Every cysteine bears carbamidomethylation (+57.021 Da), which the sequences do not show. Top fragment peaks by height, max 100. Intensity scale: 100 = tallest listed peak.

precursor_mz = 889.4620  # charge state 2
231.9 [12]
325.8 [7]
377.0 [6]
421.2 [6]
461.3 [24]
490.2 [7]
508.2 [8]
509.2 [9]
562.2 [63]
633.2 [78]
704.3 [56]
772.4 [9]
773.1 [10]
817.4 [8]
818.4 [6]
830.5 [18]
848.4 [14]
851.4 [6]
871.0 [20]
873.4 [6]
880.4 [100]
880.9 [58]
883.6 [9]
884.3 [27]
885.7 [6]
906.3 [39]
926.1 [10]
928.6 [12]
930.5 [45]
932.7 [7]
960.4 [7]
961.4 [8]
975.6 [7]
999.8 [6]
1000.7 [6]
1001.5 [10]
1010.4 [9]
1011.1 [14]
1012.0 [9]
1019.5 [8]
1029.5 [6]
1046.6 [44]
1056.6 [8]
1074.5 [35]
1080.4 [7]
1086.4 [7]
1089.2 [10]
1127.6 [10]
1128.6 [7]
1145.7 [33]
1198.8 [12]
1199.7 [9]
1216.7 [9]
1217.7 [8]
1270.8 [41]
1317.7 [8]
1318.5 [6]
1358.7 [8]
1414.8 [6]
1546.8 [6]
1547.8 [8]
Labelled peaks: 421.2 b3 | 461.3 y4 | 490.2 b4-H2O | 508.2 b4 | 562.2 y5 | 633.2 y6 | 704.3 y7 | 772.4 y15++ | 817.4 y8 | 830.5 b8-H2O | 848.4 b8 | 880.4 parent-H2O++ | 930.5 y9 | 961.4 b9 | 1029.5 y10 | 1046.6 a10 | 1056.6 b10-H2O | 1074.5 b10 | 1086.4 y11 | 1127.6 b11-H2O | 1145.7 b11 | 1198.8 b12-H2O | 1199.7 b12-H2O isotope | 1216.7 b12 | 1217.7 b12 isotope | 1270.8 y13 | 1317.7 b13 | 1318.5 b13 isotope | 1414.8 b14-NH3 | 1546.8 b15
First choice: FSWSPSGVLLAATNDGR 0.99
Formula: C79H120N22O25 | Intensity explained: 65% | From protein: Saccharopine dehydrogenase (dsmv_0020, S7V8E6)

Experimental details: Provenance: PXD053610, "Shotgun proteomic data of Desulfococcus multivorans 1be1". The sample material stems from Desulfococcus multivorans DSM 2059. Cell pellets lysed in urea/thiourea buffer, reduced (DTT), alkylated (iodoacetamide), trypsin in-solution digest; nanoLC trap-column with 25 cm C18, 240-min gradient; captive spray ESI, amaZon speed ETD ion trap, positive mode, top-20 MS/MS. Conditions of this sample: strain: 1be1 (DSM 2059); material: cells; extract: whole-cell lysate, tryptic digest (soluble proteins, shotgun). Protein digestion was performed with trypsin. What were the spectra measured on? Bruker Daltonics amaZon series. Fragment m/z values are accurate only to about 0.5.